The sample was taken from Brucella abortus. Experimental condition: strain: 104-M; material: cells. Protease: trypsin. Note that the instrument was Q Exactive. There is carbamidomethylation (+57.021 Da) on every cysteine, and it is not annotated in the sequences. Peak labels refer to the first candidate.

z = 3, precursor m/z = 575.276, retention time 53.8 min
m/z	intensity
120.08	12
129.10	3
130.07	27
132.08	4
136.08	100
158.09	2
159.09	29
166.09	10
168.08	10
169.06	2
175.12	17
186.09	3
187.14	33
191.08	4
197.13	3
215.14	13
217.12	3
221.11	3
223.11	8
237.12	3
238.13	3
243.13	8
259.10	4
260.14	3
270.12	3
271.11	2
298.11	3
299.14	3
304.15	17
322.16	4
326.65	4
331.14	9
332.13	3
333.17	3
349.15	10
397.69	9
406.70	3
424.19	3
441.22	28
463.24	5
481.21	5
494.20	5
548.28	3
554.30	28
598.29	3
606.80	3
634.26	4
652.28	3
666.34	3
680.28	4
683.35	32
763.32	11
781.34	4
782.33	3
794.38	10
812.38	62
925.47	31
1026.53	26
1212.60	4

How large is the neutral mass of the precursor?
1722.806 Da, where the mass equals 3 times (m/z − 1.00728).

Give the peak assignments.
175.12 → y1
441.22 → y3
221.11 → y3^2
554.30 → y4
683.35 → y5
812.38 → y6
406.70 → y6^2
925.47 → y7
463.24 → y7^2
1026.53 → y8
1212.60 → y9
606.80 → y9^2
186.09 → b2
349.15 → b3
424.19 → y3-NH3
333.17 → y5-H2O^2
794.38 → y6-H2O
397.69 → y6-H2O^2
598.29 → y9-NH3^2
168.08 → b2-H2O
169.06 → b2-NH3
331.14 → b3-H2O
332.13 → b3-NH3
494.20 → b4-H2O
680.28 → b5-H2O
781.34 → b6-H2O
158.09 → a2
197.13 → internal TL-H2O
215.14 → internal TL
243.13 → internal LE
136.08 → Imm-Y
159.09 → Imm-W

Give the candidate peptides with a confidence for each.
QGYYWTLEEIHER [0.99]

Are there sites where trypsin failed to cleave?
None present.

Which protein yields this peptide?
Glutamate dehydrogenase (BruAb1_0222, Q57FF3), residues 359 to 371.